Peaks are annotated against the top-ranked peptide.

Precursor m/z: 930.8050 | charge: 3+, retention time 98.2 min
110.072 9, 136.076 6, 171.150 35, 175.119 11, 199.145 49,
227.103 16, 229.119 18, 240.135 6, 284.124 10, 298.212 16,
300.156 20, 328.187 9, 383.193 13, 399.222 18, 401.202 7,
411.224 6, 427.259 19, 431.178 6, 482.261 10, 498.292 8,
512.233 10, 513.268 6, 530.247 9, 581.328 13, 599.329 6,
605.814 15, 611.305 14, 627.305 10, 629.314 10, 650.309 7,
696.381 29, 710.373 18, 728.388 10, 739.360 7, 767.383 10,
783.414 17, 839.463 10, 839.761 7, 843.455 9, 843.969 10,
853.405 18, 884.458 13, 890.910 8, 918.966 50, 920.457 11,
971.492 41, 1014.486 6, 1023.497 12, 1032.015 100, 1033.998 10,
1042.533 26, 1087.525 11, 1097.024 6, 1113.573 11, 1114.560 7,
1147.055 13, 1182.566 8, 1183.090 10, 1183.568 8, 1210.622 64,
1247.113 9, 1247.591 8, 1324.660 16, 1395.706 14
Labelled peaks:
  110.072 H immonium
  171.150 a2+
  175.119 y1+
  199.145 b2+
  227.103 EP internal
  229.119 VE internal
  240.135 PAA internal
  298.212 b3+
  300.156 VEA internal
  328.187 VVE internal
  399.222 VVEA internal
  401.202 VEAT internal
  427.259 b4+
  431.178 EATE internal
  498.292 b5+
  513.268 PSGSIA internal
  581.328 b6-H2O+
  605.814 y12++
  696.381 y6+
  710.373 b7-H2O+
  728.388 b7+
  783.414 y7+
  884.458 y8+
  918.966 y19++
  971.492 y9+
  1023.497 y21-NH3++
  1032.015 y21++
  1042.533 y10+
  1087.525 y22-H2O++
  1113.573 y11+
  1147.055 y23++
  1182.566 y24++
  1210.622 y12+
  1247.113 y25++
  1324.660 y13+
  1395.706 b14+
Likeliest peptide: VVVEATEPEPSGSIANPAASTSPSLSHR
Match confidence: confident
PTMs: none; Monoisotopic mass: 2789.3832 Da; Precursor mass error: +3.6 ppm; Explained intensity: 74%; Protein: Microtubule-associated protein 1B (MAP1B, P46821); Position in protein: 4-31; Taxon: Homo sapiens; Residues the ladder does not order: T6-E7, P8-E9, P10-I14, P23-H27

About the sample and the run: The biological material was derived from Homo sapiens. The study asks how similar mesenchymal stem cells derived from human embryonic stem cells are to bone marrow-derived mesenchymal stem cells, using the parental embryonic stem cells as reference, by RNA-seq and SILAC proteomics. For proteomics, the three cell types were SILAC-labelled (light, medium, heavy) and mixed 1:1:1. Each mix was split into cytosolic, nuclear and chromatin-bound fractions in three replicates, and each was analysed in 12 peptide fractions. Sample details: material: cultured cells; method: SILAC triplex (light, medium, heavy), Q Exactive HCD DDA; mixed cell types: embryonic stem cells, embryonic stem cell-derived MSC, bone marrow-derived MSC; extract: cytosolic protein fraction; fraction: 3. Fragmentation technique: HCD.